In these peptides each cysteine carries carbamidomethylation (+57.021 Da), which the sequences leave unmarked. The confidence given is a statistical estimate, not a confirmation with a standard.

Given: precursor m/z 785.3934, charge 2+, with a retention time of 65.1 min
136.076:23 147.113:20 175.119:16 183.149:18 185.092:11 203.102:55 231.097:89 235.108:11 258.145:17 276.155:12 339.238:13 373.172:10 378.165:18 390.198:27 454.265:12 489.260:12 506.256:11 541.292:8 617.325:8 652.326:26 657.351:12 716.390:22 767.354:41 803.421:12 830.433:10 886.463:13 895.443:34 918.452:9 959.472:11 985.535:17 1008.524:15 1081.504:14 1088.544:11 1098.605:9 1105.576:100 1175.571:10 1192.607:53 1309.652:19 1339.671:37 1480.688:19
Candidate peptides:
1. TEFSPLKDYVNEK, probability 99%
Modifications: none
Precursor neutral mass: 1568.772 Da
Labelled peaks:
147.113: y1 +K
276.155: y2 +E
390.198: y3 +N
489.260: y4 +V
652.326: y5 +Y
767.354: y6 +D
895.443: y7 +K
1008.524: y8 +L
1105.576: y9 +P
1192.607: y10 +S
1339.671: y11 +F
231.097: b2 +TE
378.165: b3 +F
803.421: b7
918.452: b8 +D
1081.504: b9 +Y
258.145: y2-H2O
373.172: y3-NH3
1088.544: y9-NH3
1175.571: y10-NH3
203.102: a2
185.092: SP internal
235.108: FS internal
339.238: PLK internal
454.265: PLKD internal
506.256: KDYV internal
617.325: PLKDY internal
716.390: PLKDYV internal
136.076: imm(Y)

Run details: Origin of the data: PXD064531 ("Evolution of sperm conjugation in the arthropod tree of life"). Sample conditions: organism: Cuerna striata; material: spermatostyles (pooled from several males); extract: SDS-PAGE gel slice, in-gel tryptic digest; fraction: gel slice 2. Digest: trypsin. Mass spectrometer used: Orbitrap Fusion Lumos.